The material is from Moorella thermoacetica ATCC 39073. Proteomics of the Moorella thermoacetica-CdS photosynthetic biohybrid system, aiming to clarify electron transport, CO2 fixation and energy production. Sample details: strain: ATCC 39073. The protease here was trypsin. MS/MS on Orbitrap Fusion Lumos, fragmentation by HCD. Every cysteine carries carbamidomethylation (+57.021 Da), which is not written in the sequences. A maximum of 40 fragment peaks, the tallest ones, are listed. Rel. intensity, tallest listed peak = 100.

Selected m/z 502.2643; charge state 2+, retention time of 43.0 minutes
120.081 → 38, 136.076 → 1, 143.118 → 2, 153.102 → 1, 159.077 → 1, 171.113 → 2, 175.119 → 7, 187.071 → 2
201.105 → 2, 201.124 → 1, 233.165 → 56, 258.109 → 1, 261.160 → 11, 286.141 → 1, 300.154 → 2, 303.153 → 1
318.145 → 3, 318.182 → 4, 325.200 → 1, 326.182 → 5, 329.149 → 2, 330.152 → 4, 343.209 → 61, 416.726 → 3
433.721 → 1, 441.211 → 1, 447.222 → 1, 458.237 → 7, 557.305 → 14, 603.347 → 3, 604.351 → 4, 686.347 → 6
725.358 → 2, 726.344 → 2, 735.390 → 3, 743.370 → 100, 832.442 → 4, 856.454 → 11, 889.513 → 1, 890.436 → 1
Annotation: [(175.119, "y1"), (343.209, "y3"), (458.237, "y4"), (557.305, "y5"), (686.347, "y6"), (743.370, "y7"), (856.454, "y8"), (261.160, "b2"), (318.182, "b3"), (447.222, "b4"), (325.200, "y3-H2O"), (326.182, "y3-NH3"), (441.211, "y4-NH3"), (725.358, "y7-H2O"), (726.344, "y7-NH3"), (233.165, "a2"), (143.118, "internal LG-CO"), (159.077, "internal GE-CO"), (171.113, "internal LG"), (187.071, "internal GE"), (286.141, "internal GEV"), (300.154, "internal LGE"), (120.081, "immonium F")]
Putative peptide: FLGEVDPAR
Confidence: 99%
Modifications: none; Elemental formula: C45H70N12O14; Mass error: +0.6 ppm; Explained intensity: 90%; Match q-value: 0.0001; Precursor neutral mass: 1002.514 Da